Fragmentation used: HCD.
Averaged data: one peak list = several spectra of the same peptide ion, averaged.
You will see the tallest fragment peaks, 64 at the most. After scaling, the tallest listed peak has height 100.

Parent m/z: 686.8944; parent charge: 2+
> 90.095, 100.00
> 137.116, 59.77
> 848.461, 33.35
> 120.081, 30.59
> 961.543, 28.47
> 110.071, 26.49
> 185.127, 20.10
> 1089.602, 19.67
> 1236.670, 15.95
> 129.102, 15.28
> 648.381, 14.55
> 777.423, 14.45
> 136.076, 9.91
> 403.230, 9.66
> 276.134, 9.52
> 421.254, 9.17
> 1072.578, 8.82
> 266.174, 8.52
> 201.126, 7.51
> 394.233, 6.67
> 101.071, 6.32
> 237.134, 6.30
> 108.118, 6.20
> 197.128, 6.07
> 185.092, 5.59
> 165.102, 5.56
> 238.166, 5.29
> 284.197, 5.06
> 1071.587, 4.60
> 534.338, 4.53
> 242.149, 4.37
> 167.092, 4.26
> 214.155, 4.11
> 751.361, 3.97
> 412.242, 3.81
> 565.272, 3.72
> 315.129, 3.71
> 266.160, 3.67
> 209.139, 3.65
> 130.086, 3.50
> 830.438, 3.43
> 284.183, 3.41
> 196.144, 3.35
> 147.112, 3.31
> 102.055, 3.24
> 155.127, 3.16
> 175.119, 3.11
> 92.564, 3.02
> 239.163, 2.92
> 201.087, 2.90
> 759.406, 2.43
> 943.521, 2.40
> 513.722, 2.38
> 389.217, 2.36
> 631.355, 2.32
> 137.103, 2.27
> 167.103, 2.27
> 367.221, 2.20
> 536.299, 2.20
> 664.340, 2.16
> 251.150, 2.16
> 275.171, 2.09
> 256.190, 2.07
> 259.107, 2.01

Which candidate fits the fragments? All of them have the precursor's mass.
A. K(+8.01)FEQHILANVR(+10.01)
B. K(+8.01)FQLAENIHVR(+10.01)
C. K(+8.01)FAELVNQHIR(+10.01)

Choose B, K(+8.01)FQLAENIHVR(+10.01). Compare the matched b and y ions: 5 for A, 12 for B and 4 for C.

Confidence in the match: 99%
Fragment assignments: 101.071 is immonium Q, 102.055 is immonium E, 110.071 is immonium H, 120.081 is immonium F, 185.127 is y1, 201.087 is internal-AE, 209.139 is internal-HV-CO, 214.155 is internal-QL-CO, 237.134 is internal-HV, 242.149 is internal-QL, 251.150 is internal-IH, 256.190 is a2, 266.174 is b2-H2O, 276.134 is internal-FQ, 284.183 is b2, 284.197 is y2, 315.129 is internal-AEN, 389.217 is y6++, 394.233 is b3-H2O, 412.242 is b3, 421.254 is y3, 534.338 is y4, 536.299 is b9-H2O++, 631.355 is y5-NH3, 648.381 is y5, 759.406 is y6-H2O, 777.423 is y6, 848.461 is y7, 961.543 is y8, 1071.587 is b9-H2O, 1236.670 is y10